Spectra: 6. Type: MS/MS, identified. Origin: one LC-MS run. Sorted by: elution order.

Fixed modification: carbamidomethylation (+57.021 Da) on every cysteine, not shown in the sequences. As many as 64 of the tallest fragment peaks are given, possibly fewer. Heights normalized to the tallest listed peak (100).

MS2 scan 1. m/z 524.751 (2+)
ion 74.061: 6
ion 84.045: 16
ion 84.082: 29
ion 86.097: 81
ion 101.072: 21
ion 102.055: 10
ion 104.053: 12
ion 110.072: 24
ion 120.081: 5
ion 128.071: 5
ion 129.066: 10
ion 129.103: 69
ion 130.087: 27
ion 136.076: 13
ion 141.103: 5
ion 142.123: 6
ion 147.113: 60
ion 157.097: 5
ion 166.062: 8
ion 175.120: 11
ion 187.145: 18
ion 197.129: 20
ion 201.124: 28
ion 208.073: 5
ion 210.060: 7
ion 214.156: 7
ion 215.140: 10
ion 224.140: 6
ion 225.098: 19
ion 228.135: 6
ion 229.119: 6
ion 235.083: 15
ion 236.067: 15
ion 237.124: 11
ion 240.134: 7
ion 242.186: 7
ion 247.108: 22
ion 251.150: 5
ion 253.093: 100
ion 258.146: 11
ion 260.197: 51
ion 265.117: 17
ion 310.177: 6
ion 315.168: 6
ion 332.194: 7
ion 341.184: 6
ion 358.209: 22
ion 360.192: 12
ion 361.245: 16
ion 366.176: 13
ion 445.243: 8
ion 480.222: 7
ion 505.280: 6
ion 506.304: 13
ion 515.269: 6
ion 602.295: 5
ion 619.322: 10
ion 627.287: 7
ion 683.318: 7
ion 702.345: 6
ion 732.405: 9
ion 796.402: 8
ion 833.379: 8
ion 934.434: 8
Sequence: DHINFM(ox)QK [99%]
PTMs: oxidation on M6 | Chemical formula: C45H69N13O14S | Backbone bonds with an ion: 5 of 7
Fragment annotation: b2 at 253.093; immonium L/I at 86.097; y1-H2O at 129.103; y1 at 147.113; immonium K-NH3 at 84.082; y1-NH3 at 130.087; immonium H at 110.072; y3-CH4SO at 358.209; immonium Q at 101.072; a2 at 225.098; immonium Q-NH3 at 84.045; b2-H2O at 235.083; b3 at 366.176; immonium M at 104.053; y2-NH3 at 258.146; y5-CH4SO at 619.322; y6-CH4SO at 732.405; y6 at 796.402; y5 at 683.318; b5 at 627.287; b4 at 480.222; y4-CH4SO at 505.280; immonium F at 120.081

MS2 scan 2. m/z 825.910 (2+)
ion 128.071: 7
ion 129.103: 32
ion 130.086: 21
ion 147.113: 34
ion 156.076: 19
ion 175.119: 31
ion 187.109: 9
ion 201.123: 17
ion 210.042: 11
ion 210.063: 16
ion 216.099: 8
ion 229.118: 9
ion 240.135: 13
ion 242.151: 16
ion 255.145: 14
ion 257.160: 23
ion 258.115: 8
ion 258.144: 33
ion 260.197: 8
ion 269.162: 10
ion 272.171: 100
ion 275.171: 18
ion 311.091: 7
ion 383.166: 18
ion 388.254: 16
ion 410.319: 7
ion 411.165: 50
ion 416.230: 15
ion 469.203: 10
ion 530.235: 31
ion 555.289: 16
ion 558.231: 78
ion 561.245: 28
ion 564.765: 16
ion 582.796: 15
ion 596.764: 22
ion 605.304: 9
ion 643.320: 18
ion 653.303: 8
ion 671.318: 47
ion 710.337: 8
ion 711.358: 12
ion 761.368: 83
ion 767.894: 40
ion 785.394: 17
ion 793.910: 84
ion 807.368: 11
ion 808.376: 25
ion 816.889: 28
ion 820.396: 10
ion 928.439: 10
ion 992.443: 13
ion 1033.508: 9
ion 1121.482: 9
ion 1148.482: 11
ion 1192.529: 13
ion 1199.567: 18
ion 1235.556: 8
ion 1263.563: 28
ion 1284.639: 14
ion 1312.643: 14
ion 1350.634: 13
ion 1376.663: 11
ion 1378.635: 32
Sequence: RLTSM(ox)SQGDEAALQK [99%]
PTMs: oxidation on M5 | Chemical formula: C66H115N21O26S | Backbone bonds with an ion: 8 of 14
Fragment annotation: parent-CH4SO++ at 793.910; y1 at 147.113; y2-NH3 at 258.144; y1-H2O at 129.103; b12 at 1263.563; b10++ at 561.245; y2-H2O at 257.160; b11++ at 596.764; y1-NH3 at 130.086; y2 at 275.171; b12-CH4SO at 1199.567; y3 at 388.254; b13-CH4SO at 1312.643; b11 at 1192.529; b9 at 992.443; b7 at 820.396; b5 at 605.304; b10 at 1121.482

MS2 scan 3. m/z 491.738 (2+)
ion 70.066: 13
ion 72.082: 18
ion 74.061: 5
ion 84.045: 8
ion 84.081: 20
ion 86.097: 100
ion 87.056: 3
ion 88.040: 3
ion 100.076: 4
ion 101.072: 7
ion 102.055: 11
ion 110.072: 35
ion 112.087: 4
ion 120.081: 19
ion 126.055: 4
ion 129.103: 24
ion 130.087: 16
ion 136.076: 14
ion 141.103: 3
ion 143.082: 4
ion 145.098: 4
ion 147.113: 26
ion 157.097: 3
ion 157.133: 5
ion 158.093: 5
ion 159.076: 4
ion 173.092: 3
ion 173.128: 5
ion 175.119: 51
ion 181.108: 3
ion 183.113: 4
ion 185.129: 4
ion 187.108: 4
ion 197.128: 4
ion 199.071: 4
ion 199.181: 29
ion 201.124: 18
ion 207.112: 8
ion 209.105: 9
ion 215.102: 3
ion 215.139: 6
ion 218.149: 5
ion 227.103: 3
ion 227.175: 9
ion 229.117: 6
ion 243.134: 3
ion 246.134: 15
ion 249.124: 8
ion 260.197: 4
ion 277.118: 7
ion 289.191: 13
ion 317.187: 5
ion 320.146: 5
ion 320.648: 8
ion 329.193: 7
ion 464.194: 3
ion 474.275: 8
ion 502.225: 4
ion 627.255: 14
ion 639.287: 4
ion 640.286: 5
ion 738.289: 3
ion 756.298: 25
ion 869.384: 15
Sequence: ILEYCER [95%]
PTMs: only the fixed ones | Chemical formula: C42H67N11O14S | Backbone bonds with an ion: 5 of 6
Fragment annotation: immonium L/I at 86.097; y1 at 175.119; a2 at 199.181; y5 at 756.298; y6 at 869.384; immonium Y at 136.076; y4 at 627.255; immonium E at 102.055; b2 at 227.175; immonium E-H2O at 84.045; y1-NH3 at 158.093; immonium R-NH3 at 112.087; y5-H2O at 738.289; y3 at 464.194

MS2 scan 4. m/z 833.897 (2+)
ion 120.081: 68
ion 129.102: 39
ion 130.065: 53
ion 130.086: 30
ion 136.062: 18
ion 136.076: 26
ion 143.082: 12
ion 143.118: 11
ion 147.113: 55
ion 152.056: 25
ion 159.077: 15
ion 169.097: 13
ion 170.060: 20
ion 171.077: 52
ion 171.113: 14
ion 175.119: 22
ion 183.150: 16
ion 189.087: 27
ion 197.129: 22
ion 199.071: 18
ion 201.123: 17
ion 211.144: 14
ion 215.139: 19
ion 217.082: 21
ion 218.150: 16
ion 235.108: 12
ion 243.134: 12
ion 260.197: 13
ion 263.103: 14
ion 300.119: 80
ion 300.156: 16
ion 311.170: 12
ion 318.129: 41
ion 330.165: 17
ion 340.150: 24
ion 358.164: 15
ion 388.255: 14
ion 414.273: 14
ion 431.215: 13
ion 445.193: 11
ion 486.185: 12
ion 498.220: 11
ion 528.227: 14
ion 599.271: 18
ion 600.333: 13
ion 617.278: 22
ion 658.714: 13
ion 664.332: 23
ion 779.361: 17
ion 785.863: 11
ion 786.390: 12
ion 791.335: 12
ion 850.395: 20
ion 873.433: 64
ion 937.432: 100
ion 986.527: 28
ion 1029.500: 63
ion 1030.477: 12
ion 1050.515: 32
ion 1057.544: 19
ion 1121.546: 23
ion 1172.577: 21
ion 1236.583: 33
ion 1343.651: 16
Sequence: TSELDAISADM(ox)EQIK [99%]
PTMs: oxidation on M11 | Chemical formula: C68H115N17O29S | Backbone bonds with an ion: 12 of 14
Fragment annotation: y8 at 937.432; b3-H2O at 300.119; y8-CH4SO at 873.433; y1 at 147.113; b2-H2O at 171.077; b3 at 318.129; y1-H2O at 129.102; y11 at 1236.583; y9 at 1050.515; y1-NH3 at 130.086; b2 at 189.087; int ELD-H2O at 340.150; y10 at 1121.546; y5 at 664.332; b6 at 617.278; y11-CH4SO at 1172.577; int SE at 217.082; y7 at 850.395; int EL-CO at 215.139; b6-H2O at 599.271; int SE-H2O at 199.071; int SEL at 330.165; y6 at 779.361; int IS at 201.123; int LDA at 300.156; int ELD at 358.164; int SA at 159.077; b5-H2O at 528.227; y3 at 388.255; y5-CH4SO at 600.333; b4 at 431.215; y2 at 260.197; int EL at 243.134; int SELD at 445.193

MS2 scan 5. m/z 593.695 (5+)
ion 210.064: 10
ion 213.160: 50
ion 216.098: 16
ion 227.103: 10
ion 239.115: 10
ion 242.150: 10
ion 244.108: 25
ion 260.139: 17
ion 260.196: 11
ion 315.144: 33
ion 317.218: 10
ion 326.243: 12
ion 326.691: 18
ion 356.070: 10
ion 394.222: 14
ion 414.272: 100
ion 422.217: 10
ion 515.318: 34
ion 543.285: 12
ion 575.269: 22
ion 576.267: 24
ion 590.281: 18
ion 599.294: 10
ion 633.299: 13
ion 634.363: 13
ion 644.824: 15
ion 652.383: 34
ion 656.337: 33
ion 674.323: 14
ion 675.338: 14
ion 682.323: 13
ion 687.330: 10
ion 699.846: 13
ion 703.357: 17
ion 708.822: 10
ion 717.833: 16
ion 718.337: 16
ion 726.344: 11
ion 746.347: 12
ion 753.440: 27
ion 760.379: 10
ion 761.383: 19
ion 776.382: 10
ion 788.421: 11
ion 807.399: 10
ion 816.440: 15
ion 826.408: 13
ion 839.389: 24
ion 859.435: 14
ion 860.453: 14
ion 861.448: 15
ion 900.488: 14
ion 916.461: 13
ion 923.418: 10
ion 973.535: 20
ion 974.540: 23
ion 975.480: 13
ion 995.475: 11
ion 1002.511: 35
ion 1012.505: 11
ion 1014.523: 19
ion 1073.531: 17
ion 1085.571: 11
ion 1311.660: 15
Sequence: TTWGAVGHGALYHSQSPEANFTHTPGLK [90%]
PTMs: none | Chemical formula: C133H194N38O40 | Backbone bonds with an ion: 13 of 27
Fragment annotation: y4 at 414.272; y6 at 652.383; y5 at 515.318; int WGA at 315.144; y12++ at 656.337; y7 at 753.440; y9 at 1014.523; parent-NH3^5 at 590.281; y6++ at 326.691; y12 at 1311.660; y8 at 900.488; y25+++ at 859.435; y6-H2O at 634.363; y13++ at 699.846; y10++ at 543.285; y10 at 1085.571; y2 at 260.196; y3 at 317.218; int GAL at 242.150; y11-NH3++ at 599.294; y15++ at 807.399

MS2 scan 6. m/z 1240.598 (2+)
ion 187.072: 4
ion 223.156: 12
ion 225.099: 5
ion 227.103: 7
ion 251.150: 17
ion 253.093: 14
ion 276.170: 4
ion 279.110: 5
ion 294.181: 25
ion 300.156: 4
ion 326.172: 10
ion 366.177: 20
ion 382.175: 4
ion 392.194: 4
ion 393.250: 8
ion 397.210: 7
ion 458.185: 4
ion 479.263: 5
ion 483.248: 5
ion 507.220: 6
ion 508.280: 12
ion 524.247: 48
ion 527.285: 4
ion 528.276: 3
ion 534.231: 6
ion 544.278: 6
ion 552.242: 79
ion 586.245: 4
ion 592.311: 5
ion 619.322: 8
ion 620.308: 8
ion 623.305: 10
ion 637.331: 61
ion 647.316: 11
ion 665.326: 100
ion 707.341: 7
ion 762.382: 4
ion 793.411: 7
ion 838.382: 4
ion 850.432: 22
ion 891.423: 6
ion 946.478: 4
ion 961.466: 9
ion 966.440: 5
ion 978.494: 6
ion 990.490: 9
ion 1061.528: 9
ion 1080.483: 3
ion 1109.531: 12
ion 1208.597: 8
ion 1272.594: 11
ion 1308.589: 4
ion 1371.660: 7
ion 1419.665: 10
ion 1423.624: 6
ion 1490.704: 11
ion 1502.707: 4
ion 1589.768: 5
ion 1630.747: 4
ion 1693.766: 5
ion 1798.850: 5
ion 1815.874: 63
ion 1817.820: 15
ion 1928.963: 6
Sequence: GELDHLPEVAFYMQGGIDDVFK [99%]
PTMs: none | Chemical formula: C113H166N26O35S | Backbone bonds with an ion: 17 of 21
Fragment annotation: b6 at 665.326; b5 at 552.242; y16 at 1815.874; a6 at 637.331; a5 at 524.247; y2 at 294.181; y8 at 850.432; int LDH at 366.177; int HL at 251.150; int DH at 253.093; y4 at 508.280; int HL-CO at 223.156; y10 at 1109.531; y13 at 1490.704; b6-H2O at 647.316; y11 at 1272.594; y5 at 623.305; int PEV at 326.172; y12 at 1419.665; y9-NH3 at 961.466; b10 at 1061.528; b9 at 990.490; y3 at 393.250; b11 at 1208.597; int PEVAFY at 707.341; y7 at 793.411; int PEVA at 397.210; int PE at 227.103; b12 at 1371.660; y9 at 978.494; b5-H2O at 534.231; b8 at 891.423; int PEVAF at 544.278; y17 at 1928.963; y16-NH3 at 1798.850; y14 at 1589.768; int LDHL at 479.263; int DH-CO at 225.099; b13 at 1502.707; b7 at 762.382; int AFY at 382.175; b3 at 300.156; b2 at 187.072; b14 at 1630.747; y2-H2O at 276.170

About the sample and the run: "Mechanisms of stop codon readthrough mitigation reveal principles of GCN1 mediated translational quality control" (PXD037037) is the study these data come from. The study's record names Caenorhabditis elegans and Homo sapiens. The proteins were cleaved with trypsin. Setup: Q Exactive HF, HCD.